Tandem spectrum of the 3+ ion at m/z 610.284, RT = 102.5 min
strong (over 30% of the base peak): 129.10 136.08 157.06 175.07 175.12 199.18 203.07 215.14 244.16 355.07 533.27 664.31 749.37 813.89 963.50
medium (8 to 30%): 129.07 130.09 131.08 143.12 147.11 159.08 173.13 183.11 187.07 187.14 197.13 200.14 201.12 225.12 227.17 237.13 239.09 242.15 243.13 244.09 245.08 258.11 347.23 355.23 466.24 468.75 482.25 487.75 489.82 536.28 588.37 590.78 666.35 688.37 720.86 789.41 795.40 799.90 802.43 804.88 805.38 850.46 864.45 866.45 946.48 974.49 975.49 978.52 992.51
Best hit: SDEGLFDESFIEERR
ID confidence: 99%
Elemental formula: C78H117N21O30 | Theoretical neutral mass: 1827.8275 Da | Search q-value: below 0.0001 | Species: Sparus aurata | Order taken from the database: S1-D2, S9-R14
Annotation: 175.12 = y1, 468.75 = y7^2, 533.27 = y8^2, 590.78 = y9^2, 664.31 = y10^2, 720.86 = y11^2, 749.37 = y12^2, 813.89 = y13^2, 203.07 = b2, 804.88 = y13-H2O^2, 805.38 = y13-NH3^2, 175.07 = a2

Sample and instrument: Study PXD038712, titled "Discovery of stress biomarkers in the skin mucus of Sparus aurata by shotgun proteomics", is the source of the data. The specimen is from Sparus aurata. Sample details: material: skin mucus; treatment: hypoxia. Proteins were cut into peptides with trypsin. The mass spectrometer was Q Exactive.